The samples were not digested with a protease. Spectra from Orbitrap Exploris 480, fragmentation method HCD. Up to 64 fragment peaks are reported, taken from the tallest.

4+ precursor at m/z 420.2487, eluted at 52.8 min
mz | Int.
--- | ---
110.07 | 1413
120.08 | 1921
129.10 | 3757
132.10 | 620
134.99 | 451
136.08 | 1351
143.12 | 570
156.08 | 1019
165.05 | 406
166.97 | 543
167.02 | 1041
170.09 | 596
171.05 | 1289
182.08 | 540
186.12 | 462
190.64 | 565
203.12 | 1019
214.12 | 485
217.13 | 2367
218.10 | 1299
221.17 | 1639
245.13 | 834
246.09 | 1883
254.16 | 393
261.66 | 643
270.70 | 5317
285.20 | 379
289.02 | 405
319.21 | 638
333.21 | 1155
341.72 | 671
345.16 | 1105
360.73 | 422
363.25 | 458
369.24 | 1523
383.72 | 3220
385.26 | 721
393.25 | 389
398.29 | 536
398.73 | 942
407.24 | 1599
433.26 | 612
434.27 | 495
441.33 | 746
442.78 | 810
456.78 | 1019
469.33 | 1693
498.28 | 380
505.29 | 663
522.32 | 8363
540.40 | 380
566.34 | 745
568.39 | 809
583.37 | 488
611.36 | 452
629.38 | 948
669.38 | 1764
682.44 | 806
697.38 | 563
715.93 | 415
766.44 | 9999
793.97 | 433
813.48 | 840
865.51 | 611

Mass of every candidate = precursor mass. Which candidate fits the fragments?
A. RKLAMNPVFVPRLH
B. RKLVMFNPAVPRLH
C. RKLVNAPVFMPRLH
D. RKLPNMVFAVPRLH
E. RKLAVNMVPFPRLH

Answer: E
Matches among the b and y ions: 8 for A, 6 for B, 8 for C, 6 for D and 16 for E.

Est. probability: 0.99
Peak identities:
y6 766.44
y4 522.32
y6++ 383.72
int. PF-CO 217.13
Imm-F 120.08
int. NM 246.09
y5 669.38
b4 469.33
b7++ 407.24
Imm-H 110.07
int. NM-CO 218.10
b6-NH3++ 333.21
int. VNM 345.16
y1 156.08
b8++ 456.78
b7-NH3++ 398.73
b7 813.48
int. PF 245.13
b5 568.39
b6 682.44
a4 441.33
b6++ 341.72
y4++ 261.66
y7++ 433.26
y7 865.51
b3-H2O++ 190.64
b3 398.29
int. VN 214.12
int. VN-CO 186.12
int. PFPRL 611.36
int. PR 254.16
a5 540.40
int. PFPR 498.28